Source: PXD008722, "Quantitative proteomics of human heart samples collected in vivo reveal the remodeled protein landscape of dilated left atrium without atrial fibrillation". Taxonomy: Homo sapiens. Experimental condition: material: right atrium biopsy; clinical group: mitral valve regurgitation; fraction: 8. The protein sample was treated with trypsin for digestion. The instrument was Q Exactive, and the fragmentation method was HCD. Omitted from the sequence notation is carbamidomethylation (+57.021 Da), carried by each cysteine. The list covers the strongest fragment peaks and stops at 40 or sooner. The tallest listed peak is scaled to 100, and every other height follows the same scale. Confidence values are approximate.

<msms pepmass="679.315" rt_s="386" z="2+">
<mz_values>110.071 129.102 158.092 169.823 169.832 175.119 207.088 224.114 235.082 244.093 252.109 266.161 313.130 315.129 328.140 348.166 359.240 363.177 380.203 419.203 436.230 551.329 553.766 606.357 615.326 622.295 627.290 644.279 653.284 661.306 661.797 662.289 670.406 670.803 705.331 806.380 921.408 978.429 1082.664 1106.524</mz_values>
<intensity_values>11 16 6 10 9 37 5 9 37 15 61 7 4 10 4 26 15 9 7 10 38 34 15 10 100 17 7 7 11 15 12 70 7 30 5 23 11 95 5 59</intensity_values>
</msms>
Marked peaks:
110.07: imm. H
158.09: y1-NH3
175.12: y1
224.11: a2
235.08: b2-NH3
252.11: b2
266.16: HK internal
359.24: y3
363.18: b3-NH3
380.20: b3
553.77: y10++
622.30: y11++
670.80: precursor-NH3++
705.33: y6
806.38: y7
921.41: y8
978.43: y9
1106.52: y10
Assignment: NHKGDTACDLAR (confidence 99%)
Mods: only the fixed ones
Calculated mass: 1356.6204 Da
Intensity explained: 51%
Species: Homo sapiens
Order taken from the database: A7-D9, L10-A11